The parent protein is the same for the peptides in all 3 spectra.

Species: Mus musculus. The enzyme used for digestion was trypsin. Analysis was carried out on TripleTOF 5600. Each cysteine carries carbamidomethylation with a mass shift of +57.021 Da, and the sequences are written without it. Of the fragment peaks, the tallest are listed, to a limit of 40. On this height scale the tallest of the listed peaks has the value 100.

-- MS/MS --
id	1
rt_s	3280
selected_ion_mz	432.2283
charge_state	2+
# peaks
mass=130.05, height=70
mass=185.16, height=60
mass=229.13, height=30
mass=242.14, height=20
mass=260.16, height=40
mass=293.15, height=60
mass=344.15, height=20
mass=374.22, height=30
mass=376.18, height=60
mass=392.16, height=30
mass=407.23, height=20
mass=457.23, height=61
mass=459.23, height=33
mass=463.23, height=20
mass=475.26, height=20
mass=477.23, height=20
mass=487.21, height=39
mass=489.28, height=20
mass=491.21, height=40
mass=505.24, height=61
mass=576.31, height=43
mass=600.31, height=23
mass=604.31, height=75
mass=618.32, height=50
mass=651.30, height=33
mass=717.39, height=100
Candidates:
1. LVEDFLQ: 90%
Identified fragments:
- b6, 717.39
- b5, 604.31
- y1-NH3, 130.05
- b4, 457.23
- y4-NH3, 505.24
- a2, 185.16
- a5, 576.31
- y2, 260.16
- y5, 651.30
- internal VED, 344.15
- y3, 407.23

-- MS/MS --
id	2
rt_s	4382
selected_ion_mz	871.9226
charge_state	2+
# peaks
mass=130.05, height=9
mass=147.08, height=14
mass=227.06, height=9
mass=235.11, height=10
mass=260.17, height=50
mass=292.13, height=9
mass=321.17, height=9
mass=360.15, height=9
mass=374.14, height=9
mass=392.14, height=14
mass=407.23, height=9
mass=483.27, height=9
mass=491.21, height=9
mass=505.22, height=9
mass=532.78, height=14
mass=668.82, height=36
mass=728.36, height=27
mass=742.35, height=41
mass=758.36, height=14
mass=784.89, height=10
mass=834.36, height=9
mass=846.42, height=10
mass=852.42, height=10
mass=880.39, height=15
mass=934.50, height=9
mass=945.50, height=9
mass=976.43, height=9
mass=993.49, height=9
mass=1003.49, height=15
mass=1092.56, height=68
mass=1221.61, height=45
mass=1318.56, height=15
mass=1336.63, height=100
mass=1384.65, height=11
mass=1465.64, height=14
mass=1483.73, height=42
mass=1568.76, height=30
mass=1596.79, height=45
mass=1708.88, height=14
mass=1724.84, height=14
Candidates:
1. FADEFNRLVEDFLQ: 99%
Identified fragments:
- b11, 1336.63
- b9, 1092.56
- y2, 260.17
- b10, 1221.61
- b13, 1596.79
- b12^2, 742.35
- b11^2, 668.82
- y1, 147.08
- y3, 407.23
- b8, 993.49

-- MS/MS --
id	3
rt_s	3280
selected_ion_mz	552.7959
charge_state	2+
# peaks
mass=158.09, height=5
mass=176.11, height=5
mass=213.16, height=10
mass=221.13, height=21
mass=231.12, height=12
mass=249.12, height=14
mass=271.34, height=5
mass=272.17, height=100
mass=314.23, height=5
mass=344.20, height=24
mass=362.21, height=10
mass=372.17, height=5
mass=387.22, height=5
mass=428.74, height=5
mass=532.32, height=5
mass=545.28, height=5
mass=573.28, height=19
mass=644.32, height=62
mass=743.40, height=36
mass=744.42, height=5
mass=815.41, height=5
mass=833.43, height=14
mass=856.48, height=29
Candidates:
1. FTLVAWDPR: 99%
Identified fragments:
- y2, 272.17
- y5, 644.32
- y6, 743.40
- y7, 856.48
- b3-H2O, 344.20
- a2, 221.13
- y4, 573.28
- b2, 249.12
- b7, 833.43
- b2-H2O, 231.12
- internal LV, 213.16
- b3, 362.21
- y1-NH3, 158.09
- y7^2, 428.74
- b5, 532.32
- b7-H2O, 815.41

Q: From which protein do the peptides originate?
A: Serine hydrolase BPHL (Bphl, Q8R164).

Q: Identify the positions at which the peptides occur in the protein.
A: FTLVAWDPR (89-97), FADEFNRLVEDFLQ (278-291), LVEDFLQ (285-291).

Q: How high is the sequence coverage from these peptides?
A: In residues: 23 of 291, or 8%.